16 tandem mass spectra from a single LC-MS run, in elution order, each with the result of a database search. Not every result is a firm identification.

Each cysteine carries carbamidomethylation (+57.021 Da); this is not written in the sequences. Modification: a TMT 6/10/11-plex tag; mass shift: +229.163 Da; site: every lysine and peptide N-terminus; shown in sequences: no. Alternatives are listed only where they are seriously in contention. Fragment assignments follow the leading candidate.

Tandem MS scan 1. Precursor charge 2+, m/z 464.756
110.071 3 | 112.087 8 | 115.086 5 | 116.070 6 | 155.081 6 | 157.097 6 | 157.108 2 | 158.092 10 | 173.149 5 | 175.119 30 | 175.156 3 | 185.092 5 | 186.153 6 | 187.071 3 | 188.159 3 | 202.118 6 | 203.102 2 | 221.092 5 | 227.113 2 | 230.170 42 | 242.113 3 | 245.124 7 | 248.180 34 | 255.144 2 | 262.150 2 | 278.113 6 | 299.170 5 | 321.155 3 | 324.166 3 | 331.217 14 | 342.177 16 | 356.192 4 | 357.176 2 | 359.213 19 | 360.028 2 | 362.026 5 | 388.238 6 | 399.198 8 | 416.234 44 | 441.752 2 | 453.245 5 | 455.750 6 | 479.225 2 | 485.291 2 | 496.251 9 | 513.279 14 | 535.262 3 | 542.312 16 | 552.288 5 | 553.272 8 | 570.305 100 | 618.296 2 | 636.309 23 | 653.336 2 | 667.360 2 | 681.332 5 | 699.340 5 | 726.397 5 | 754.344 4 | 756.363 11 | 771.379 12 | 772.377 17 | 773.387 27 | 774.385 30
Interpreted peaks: 570.305 b4, 416.234 b2, 230.170 intact tag, 175.119 y1, 359.213 b1, 342.177 y3-NH3, 542.312 a4, 331.217 a1, 158.092 y1-NH3, 399.198 y4-NH3, 112.087 Imm-R-NH3, 245.124 y2-NH3, 455.750 prec-H2O++, 157.097 int(PS-CO), 155.081 int(GP), 388.238 a2, 185.092 int(PS), 242.113 int(GPS), 262.150 y2, 667.360 b5, 485.291 a3, 157.108 y1-H2O
Best hit: Q[+0.9840]GPGPSR
ID confidence: 0.99
Close rivals: none close

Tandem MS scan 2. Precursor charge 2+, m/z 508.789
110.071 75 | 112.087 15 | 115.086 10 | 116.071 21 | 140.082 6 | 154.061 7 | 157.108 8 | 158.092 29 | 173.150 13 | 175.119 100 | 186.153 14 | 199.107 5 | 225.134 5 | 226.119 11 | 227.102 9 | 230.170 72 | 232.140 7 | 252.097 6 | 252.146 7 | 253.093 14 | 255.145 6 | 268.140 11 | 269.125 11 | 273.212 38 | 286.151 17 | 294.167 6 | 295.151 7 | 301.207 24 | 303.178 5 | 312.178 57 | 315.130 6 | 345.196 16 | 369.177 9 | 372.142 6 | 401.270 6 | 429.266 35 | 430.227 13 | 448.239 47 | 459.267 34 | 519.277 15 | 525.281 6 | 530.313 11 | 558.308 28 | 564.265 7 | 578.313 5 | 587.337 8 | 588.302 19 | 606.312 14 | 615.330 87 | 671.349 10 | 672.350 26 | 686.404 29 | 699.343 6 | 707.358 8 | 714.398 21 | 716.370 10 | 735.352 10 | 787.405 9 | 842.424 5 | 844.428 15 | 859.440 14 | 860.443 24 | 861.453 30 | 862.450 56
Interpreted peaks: 175.119 y1, 615.330 b4, 230.170 intact tag, 273.212 a1, 429.266 b2, 459.267 y4, 686.404 a5, 158.092 y1-NH3, 558.308 b3, 301.207 b1, 714.398 b5, 286.151 y2-NH3, 112.087 Imm-R-NH3, 530.313 a3, 716.370 y6, 157.108 y1-H2O, 587.337 a4, 401.270 a2, 315.130 int(QQ[+0.9840]G), 699.343 y6-NH3, 303.178 y2
Best hit: AQQ[+0.9840]GVQR
ID confidence: 0.99
Close rivals: none close

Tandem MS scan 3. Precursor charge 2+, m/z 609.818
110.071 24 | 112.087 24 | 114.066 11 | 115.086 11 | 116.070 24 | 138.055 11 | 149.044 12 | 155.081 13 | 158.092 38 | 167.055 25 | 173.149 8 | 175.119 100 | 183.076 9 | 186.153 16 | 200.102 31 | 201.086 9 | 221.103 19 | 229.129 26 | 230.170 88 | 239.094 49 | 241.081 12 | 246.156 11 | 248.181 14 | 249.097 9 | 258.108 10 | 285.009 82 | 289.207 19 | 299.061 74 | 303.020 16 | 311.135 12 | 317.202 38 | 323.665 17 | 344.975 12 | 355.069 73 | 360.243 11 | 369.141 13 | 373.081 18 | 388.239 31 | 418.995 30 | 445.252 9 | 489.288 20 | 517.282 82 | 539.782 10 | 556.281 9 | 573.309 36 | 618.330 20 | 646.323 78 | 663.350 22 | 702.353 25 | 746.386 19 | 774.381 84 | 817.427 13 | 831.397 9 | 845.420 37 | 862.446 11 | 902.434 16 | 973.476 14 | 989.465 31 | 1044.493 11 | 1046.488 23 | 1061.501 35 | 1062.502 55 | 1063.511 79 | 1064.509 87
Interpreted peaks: 175.119 y1, 230.170 intact tag, 774.381 b5, 517.282 b3, 646.323 b4, 158.092 y1-NH3, 317.202 b1, 845.420 b6, 573.309 y5, 388.239 b2, 229.129 y2-NH3, 702.353 y6, 112.087 Imm-R-NH3, 618.330 a4, 489.288 a3, 289.207 a1, 746.386 a5, 902.434 y8, 973.476 b7, 817.427 a6, 360.243 a2, 246.156 y2, 445.252 y4, 556.281 y5-NH3, 831.397 y7
Best hit: SAEEQAQAR
ID confidence: 0.99
Close rivals: none close

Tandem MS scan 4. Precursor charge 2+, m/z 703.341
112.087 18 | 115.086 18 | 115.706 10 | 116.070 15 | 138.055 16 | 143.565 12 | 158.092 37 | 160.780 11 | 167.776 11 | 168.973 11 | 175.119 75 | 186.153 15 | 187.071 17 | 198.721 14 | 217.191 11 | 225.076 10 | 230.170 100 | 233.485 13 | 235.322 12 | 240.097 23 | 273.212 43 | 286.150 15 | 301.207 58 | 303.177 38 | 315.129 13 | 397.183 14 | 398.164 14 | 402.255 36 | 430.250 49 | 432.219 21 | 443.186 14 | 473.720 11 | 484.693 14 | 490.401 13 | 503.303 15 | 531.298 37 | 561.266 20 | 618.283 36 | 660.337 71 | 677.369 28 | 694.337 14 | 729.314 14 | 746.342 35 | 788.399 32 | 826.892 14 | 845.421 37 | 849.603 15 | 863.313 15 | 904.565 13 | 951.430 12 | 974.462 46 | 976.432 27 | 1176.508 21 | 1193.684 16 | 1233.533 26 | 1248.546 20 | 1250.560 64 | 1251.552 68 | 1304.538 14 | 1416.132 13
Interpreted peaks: 230.170 intact tag, 175.119 y1, 660.337 b4, 301.207 b1, 430.250 b2, 974.462 b7, 273.212 a1, 303.177 y2, 531.298 b3, 845.421 b6, 158.092 y1-NH3, 618.283 y5, 402.255 a2, 746.342 y6, 788.399 b5, 976.432 y8, 432.219 y3, 561.266 y4, 112.087 Imm-R-NH3, 187.071 int(GE), 286.150 y2-NH3, 503.303 a3, 729.314 y6-NH3, 694.337 prec-H2O++, 315.129 int(EQG)
Best hit: AETEQGEQ[+0.9840]QR
ID confidence: 0.98
Close rivals: none close

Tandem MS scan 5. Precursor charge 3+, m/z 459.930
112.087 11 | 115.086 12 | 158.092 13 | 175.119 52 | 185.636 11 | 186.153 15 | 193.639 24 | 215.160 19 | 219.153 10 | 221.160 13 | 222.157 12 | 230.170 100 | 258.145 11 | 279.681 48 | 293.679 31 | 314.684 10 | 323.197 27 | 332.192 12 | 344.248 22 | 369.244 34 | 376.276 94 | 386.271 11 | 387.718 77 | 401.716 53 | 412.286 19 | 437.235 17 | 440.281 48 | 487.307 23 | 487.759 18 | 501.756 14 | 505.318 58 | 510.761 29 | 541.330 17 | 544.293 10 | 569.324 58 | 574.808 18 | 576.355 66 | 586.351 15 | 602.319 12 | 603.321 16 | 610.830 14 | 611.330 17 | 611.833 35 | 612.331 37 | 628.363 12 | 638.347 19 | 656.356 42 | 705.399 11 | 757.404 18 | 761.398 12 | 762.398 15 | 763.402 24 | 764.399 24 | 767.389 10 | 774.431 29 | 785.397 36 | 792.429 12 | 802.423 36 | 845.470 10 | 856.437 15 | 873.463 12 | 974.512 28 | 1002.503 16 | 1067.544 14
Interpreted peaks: 230.170 intact tag, 376.276 y1, 576.355 y3, 505.318 y2, 569.324 b3-NH3, 401.716 b5++, 440.281 b2-NH3, 656.356 b4-NH3, 785.397 b5-NH3, 802.423 b5, 293.679 b3++, 774.431 a5, 974.512 a7, 193.639 b1++, 487.307 y2-H2O, 437.235 b6++, 1002.503 b7, 586.351 b3, 856.437 b6-NH3, 501.756 b7++, 792.429 y5, 873.463 b6, 386.271 b1, 112.087 Imm-R-NH3, 705.399 y4, 845.470 a6
Best hit: RAQ[+0.9840]SEAEK
ID confidence: 0.98
Close rivals: none close

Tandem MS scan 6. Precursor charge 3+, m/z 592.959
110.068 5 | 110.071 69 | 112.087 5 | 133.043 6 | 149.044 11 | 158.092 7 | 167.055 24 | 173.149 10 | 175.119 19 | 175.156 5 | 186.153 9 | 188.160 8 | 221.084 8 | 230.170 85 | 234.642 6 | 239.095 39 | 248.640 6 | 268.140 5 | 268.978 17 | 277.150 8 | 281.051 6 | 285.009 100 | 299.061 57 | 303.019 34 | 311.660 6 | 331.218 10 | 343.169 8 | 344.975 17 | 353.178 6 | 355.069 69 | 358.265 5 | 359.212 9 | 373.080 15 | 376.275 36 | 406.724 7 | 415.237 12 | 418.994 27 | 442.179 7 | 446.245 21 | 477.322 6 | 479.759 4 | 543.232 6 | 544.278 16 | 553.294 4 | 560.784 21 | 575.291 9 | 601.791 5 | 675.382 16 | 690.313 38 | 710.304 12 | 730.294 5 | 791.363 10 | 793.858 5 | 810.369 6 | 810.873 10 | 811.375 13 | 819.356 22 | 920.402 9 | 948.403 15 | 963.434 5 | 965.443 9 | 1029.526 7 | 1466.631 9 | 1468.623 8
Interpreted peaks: 230.170 intact tag, 110.071 Imm-H, 690.313 b4, 376.275 y1, 819.356 b5, 446.245 b2, 675.382 y3-NH3, 544.278 y6++, 948.403 b6, 415.237 y4++, 791.363 a5, 331.218 b1, 920.402 a6, 575.291 b3, 406.724 y4-NH3++, 133.043 Imm-C(cam), 543.232 b7++, 358.265 y1-H2O, 112.087 Imm-R-NH3, 601.791 y7++, 479.759 y5++
Best hit: TDQ[+0.9840]DEEHCRK
ID confidence: 0.99
Close rivals: none close

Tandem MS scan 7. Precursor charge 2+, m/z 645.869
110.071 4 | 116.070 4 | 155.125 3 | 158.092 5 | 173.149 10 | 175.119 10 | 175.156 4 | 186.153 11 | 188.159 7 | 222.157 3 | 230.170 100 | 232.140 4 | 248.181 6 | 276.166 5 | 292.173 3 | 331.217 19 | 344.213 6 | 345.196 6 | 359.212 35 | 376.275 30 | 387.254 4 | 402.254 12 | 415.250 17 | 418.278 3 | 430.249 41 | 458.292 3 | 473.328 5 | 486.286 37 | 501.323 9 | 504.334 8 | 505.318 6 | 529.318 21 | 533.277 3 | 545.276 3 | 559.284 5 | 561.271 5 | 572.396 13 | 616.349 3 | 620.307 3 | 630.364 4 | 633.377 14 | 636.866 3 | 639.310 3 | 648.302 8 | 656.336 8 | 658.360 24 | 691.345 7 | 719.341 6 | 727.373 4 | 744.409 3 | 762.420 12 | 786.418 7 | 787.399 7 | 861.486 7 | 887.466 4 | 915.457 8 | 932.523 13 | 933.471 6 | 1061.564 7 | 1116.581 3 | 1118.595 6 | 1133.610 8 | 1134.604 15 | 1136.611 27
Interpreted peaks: 230.170 intact tag, 430.249 b2, 359.212 b1, 376.275 y1, 658.360 b4, 529.318 b3, 331.217 a1, 633.377 y3, 932.523 y6, 762.420 y4, 402.254 a2, 501.323 a3, 915.457 b6, 786.418 b5, 861.486 y5, 505.318 y2, 887.466 a6, 630.364 a4, 616.349 y3-NH3, 744.409 y4-H2O, 636.866 prec-H2O++
Best hit: EAVEQQ[+0.9840]K
ID confidence: 0.85
Close rivals: EAVEQ[+0.9840]QK (0.15)

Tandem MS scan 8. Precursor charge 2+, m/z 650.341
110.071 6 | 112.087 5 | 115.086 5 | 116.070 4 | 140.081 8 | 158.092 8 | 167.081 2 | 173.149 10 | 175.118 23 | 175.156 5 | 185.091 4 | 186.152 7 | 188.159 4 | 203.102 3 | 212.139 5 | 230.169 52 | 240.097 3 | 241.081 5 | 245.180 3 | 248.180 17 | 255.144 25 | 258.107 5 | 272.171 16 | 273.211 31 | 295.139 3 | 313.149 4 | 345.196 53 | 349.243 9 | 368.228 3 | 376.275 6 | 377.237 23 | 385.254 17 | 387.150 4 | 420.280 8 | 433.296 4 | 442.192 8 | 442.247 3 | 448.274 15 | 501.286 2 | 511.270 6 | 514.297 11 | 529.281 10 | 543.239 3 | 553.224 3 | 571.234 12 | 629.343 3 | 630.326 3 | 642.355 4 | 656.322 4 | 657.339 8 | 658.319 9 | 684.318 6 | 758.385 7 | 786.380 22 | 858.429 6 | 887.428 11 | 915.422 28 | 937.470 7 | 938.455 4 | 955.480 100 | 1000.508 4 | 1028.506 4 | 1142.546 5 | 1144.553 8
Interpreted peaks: 955.480 y8, 345.196 b1, 230.169 intact tag, 915.422 b6, 255.144 y2-NH3, 175.118 y1, 786.380 b5, 385.254 y3, 272.171 y2, 571.234 int(PSQ[+0.9840]QE), 887.428 a6, 514.297 y4, 529.281 b3, 658.319 b4, 158.092 y1-NH3, 442.192 int(PSQ[+0.9840]Q), 937.470 y8-H2O, 758.385 a5, 684.318 int(PSQ[+0.9840]QEL), 858.429 y7, 511.270 b3-H2O, 112.087 Imm-R-NH3, 258.107 int(Q[+0.9840]Q), 185.091 int(PS), 642.355 y5, 1028.506 b7, 1000.508 a7, 938.455 y8-NH3, 387.150 int(Q[+0.9840]QE), 442.247 b2, 630.326 a4, 368.228 y3-NH3, 167.081 int(PS-H2O), 501.286 a3
Best hit: DPSQ[+0.9840]QELPR
ID confidence: 0.85
Close rivals: DPSQQ[+0.9840]ELPR (0.10)

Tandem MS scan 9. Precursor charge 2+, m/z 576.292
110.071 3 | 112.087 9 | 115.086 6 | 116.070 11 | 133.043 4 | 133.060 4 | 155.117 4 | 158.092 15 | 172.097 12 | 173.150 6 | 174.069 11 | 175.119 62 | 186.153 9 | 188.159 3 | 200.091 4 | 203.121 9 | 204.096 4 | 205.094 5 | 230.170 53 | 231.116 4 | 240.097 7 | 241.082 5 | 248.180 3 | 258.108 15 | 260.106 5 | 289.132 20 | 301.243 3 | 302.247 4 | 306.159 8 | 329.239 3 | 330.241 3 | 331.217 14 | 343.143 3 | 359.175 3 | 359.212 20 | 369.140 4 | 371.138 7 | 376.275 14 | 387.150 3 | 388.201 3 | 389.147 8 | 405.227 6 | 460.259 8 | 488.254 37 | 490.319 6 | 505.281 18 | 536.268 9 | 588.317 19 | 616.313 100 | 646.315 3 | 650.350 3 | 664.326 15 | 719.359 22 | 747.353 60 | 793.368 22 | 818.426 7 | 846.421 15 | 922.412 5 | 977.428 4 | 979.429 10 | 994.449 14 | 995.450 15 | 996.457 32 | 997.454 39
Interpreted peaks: 616.313 b3, 175.119 y1, 747.353 b4, 230.170 intact tag, 488.254 b2, 793.368 y6, 719.359 a4, 359.212 b1, 289.132 y2-NH3, 588.317 a3, 158.092 y1-NH3, 846.421 b5, 664.326 y5, 258.108 int(Q[+0.9840]Q), 331.217 a1, 203.121 int(MV-CO), 112.087 Imm-R-NH3, 536.268 y4, 460.259 a2, 306.159 y2, 389.147 int(Q[+0.9840]QM), 818.426 a5, 405.227 y3, 260.106 int(QM), 231.116 int(MV), 359.175 int(QMV), 388.201 y3-NH3
Best hit: EQ[+0.9840]QMVMR
ID confidence: 0.99
Close rivals: none close

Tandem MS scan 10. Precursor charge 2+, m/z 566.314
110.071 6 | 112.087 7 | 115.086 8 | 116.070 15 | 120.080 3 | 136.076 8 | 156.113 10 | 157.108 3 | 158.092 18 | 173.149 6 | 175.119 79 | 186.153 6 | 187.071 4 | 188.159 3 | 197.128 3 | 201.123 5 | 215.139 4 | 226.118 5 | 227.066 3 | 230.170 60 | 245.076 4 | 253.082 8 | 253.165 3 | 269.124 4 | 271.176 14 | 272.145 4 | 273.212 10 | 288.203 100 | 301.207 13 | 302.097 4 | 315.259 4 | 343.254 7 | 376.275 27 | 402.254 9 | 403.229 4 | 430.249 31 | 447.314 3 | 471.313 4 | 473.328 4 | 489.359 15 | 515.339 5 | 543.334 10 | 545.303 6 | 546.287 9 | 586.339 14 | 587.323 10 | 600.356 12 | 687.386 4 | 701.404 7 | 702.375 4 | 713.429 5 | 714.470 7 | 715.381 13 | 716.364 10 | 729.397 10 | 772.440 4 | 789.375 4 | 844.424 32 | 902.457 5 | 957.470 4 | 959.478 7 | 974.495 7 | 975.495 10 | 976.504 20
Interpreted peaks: 288.203 y2, 175.119 y1, 230.170 intact tag, 844.424 b6, 430.249 b2, 158.092 y1-NH3, 271.176 y2-NH3, 301.207 b1, 600.356 b4, 729.397 b5, 273.212 a1, 543.334 b3, 402.254 a2, 112.087 Imm-R-NH3, 701.404 a5, 515.339 a3, 702.375 y6, 187.071 int(GE), 403.229 y3, 302.097 int(GED), 245.076 int(ED), 227.066 int(ED-H2O), 157.108 y1-H2O
Best hit: AQ[+0.9840]LGEDIR
ID confidence: 0.99
Close rivals: none close

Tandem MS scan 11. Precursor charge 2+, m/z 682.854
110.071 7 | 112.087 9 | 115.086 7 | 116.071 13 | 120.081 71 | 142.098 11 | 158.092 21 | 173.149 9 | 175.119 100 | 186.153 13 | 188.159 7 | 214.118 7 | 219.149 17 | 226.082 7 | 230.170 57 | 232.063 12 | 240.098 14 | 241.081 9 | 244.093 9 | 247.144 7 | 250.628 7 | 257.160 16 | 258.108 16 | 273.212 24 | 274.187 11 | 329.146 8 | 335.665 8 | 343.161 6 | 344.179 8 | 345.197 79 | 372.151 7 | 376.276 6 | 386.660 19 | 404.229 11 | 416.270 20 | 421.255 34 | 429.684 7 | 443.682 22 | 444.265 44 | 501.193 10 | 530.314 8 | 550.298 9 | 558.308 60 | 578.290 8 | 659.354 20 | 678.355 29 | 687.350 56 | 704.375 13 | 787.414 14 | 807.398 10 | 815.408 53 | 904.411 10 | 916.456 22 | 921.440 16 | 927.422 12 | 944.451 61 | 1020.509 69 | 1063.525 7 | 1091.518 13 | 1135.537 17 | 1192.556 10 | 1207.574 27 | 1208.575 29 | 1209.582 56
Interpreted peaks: 175.119 y1, 345.197 b1, 120.081 Imm-F, 1020.509 y8, 944.451 b6, 558.308 b3, 230.170 intact tag, 687.350 b4, 815.408 b5, 444.265 b2, 421.255 y3, 678.355 y5, 916.456 a6, 158.092 y1-NH3, 416.270 a2, 659.354 a4, 219.149 int(FV-CO), 921.440 y7, 258.108 int(Q[+0.9840]Q), 257.160 y2-NH3, 787.414 a5, 1091.518 b7, 927.422 b6-NH3, 274.187 y2, 404.229 y3-NH3, 904.411 y7-NH3, 501.193 int(NQ[+0.9840]QE), 807.398 y6, 112.087 Imm-R-NH3, 244.093 int(NQ[+0.9840]), 550.298 y4, 530.314 a3, 1063.525 a7, 214.118 int(VN), 372.151 int(NQ[+0.9840]Q), 247.144 int(FV), 343.161 int(VNQ[+0.9840])
Best hit: DVNQ[+0.9840]QEFVR
ID confidence: 0.99
Close rivals: none close

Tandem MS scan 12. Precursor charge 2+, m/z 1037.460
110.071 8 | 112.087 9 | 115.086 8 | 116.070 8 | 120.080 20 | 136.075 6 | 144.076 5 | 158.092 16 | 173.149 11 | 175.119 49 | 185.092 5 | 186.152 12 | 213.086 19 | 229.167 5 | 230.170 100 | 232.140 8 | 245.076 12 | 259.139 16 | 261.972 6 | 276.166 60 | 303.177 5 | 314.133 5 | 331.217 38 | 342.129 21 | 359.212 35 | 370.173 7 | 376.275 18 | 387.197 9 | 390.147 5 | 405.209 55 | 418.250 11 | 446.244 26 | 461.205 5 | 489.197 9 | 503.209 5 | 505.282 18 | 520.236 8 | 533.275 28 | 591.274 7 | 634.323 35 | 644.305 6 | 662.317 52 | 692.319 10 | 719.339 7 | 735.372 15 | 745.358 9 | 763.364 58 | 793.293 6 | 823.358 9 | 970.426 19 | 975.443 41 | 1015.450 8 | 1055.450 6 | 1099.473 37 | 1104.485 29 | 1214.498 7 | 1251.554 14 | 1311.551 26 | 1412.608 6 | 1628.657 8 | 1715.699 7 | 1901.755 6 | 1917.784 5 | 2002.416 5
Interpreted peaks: 230.170 intact tag, 276.166 y2, 763.364 b5, 405.209 y3, 662.317 b4, 175.119 y1, 975.443 b7, 331.217 a1, 1099.473 y9, 634.323 a4, 359.212 b1, 1104.485 b8, 533.275 b3, 446.244 b2, 1311.551 y11, 342.129 int(PDQ[+0.9840]), 120.080 Imm-F, 213.086 int(PD), 970.426 y8, 505.282 a3, 158.092 y1-NH3, 259.139 y2-NH3, 735.372 a5, 1251.554 b9, 245.076 int(DQ[+0.9840]), 418.250 a2, 692.319 y6, 112.087 Imm-R-NH3, 387.197 y3-H2O, 745.358 b5-H2O, 823.358 y7, 489.197 int(PDQ[+0.9840]F), 520.236 y4, 1628.657 y14, 591.274 y5, 1715.699 y15, 1214.498 y10, 1412.608 y12, 644.305 b4-H2O, 185.092 int(PD-CO), 503.209 y4-NH3, 314.133 int(TPD)
Best hit: ESSETPDQ[+0.9840]FMTADETR
ID confidence: 0.99
Close rivals: none close

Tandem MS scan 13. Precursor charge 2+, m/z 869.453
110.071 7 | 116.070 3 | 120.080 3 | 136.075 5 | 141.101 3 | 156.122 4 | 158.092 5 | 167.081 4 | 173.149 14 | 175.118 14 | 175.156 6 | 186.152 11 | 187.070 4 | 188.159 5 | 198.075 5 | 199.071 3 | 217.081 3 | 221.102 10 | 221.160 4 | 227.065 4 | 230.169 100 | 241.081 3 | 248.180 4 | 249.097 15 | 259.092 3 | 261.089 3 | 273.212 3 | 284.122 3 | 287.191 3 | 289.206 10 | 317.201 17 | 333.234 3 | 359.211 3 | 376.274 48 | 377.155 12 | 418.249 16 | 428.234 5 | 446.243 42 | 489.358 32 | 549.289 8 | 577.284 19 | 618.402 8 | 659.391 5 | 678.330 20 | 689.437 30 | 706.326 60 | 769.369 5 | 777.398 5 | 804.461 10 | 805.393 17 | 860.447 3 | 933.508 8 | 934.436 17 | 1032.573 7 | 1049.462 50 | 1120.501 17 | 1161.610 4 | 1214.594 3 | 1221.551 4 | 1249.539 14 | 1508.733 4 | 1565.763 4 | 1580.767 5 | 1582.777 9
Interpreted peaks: 230.169 intact tag, 706.326 b4, 1049.462 b7, 376.274 y1, 446.243 b2, 489.358 y2, 689.437 y4, 678.330 a4, 577.284 b3, 805.393 b5, 317.201 b1, 934.436 b6, 1120.501 b8, 418.249 a2, 1249.539 b9, 289.206 a1, 804.461 y5, 618.402 y3, 933.508 y6, 549.289 a3, 1032.573 y7, 777.398 a5, 428.234 b2-H2O, 1221.551 a9, 1161.610 y8, 187.070 int(DA), 261.089 int(EM), 860.447 prec-H2O++
Best hit: SEMEVQ[+0.9840]DAELK
ID confidence: 0.99
Close rivals: none close

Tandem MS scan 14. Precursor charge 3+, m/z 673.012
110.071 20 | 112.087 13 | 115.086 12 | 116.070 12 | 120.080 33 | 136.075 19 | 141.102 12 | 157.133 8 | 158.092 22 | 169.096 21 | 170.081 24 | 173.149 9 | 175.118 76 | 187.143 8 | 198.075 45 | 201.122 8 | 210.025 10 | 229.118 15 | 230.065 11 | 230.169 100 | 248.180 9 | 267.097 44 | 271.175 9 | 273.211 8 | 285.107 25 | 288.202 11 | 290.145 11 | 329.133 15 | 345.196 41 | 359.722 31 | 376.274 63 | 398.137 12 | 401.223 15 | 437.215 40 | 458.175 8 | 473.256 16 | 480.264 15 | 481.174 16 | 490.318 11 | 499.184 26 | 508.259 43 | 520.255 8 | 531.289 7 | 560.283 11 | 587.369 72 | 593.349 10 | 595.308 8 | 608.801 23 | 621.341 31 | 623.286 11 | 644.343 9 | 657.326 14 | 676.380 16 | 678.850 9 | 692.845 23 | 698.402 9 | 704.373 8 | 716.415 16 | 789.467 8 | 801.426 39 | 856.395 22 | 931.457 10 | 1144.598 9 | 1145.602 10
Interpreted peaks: none made
Best hit: none found

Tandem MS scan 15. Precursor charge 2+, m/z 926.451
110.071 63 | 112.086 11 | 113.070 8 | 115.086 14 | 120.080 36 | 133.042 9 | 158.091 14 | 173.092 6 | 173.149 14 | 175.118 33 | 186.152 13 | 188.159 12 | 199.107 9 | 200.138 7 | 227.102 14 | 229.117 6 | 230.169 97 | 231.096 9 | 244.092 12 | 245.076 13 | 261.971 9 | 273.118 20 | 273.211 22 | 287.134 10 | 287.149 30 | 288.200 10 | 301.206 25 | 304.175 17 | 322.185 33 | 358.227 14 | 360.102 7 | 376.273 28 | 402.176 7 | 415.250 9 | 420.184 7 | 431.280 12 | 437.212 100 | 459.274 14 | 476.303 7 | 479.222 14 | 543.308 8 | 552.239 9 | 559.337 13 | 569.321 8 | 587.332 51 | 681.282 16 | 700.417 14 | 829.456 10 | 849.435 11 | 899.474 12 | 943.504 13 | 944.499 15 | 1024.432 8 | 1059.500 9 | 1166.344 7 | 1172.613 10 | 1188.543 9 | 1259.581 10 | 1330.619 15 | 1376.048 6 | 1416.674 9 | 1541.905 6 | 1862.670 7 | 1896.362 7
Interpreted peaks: 437.212 y3, 230.169 intact tag, 587.332 b4, 120.080 Imm-F, 301.206 b1, 273.211 a1, 273.118 y2-NH3, 681.282 y5, 944.499 b7 isotope, 459.274 b3, 700.417 b5, 358.227 b2, 559.337 a4, 943.504 b7, 431.280 a3, 112.086 Imm-R-NH3, 829.456 b6, 287.134 int(GTQ), 552.239 y4, 569.321 b4-H2O, 420.184 y3-NH3, 360.102 int(DED)
Best hit: AGTQIENIDEDFRD
ID confidence: 0.99
Close rivals: none close

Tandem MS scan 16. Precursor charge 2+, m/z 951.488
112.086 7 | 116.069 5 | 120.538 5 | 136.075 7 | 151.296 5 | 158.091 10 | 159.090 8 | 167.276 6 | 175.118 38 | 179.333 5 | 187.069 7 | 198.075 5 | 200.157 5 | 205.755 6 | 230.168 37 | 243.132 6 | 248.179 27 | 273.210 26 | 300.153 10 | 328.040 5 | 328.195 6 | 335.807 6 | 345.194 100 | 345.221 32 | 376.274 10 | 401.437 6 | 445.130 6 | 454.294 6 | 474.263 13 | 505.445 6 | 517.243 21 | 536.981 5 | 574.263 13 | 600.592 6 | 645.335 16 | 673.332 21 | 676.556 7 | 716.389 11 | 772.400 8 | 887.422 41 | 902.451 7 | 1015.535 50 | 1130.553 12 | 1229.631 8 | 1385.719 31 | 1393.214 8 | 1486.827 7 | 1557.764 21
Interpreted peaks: 345.194 b1, 1015.535 y9, 887.422 b7, 175.118 y1, 230.168 intact tag, 345.221 y3, 1385.719 y13, 517.243 b3, 673.332 b5, 645.335 a5, 574.263 b4, 474.263 y4, 1130.553 y10, 716.389 y6, 158.091 y1-NH3, 300.153 int(IGE), 772.400 b6, 1229.631 y11, 112.086 Imm-R-NH3, 187.069 int(GE), 902.451 y8, 328.195 y3-NH3, 243.132 int(EL)
Best hit: N[+0.9840]GDGVVDIGELQ[+0.9840]EGLR
ID confidence: 0.99
Close rivals: none close

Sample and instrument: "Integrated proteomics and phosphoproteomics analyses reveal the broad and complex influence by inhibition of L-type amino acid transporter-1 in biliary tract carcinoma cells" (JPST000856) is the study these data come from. Organism(s): Homo sapiens. Digestion enzyme: trypsin. The experiment used Q Exactive as its mass spectrometer.